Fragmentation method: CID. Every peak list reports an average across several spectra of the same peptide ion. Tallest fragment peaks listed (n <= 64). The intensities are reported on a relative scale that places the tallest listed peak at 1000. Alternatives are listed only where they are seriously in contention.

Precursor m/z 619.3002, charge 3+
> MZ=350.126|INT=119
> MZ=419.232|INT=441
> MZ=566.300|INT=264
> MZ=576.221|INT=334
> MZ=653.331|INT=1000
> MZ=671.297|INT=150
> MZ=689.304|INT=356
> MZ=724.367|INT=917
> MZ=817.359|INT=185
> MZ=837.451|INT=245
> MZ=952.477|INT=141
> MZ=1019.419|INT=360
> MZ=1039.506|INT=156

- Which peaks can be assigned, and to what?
  y5 = 653.331, y6 = 724.367, y3 = 419.232, b9 = 1019.419, b6 = 689.304, b5 = 576.221, y4 = 566.300, y7 = 837.451, b7 = 817.359, y9 = 1039.506, b6-H2O = 671.297, y8 = 952.477, b3 = 350.126

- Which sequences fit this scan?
  FSDPELQSDLASFPFR
Confidence: 99%

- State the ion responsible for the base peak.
  What appears at m/z 653.331 is y5, namely the last 5 residues (SFPFR), charge 1+.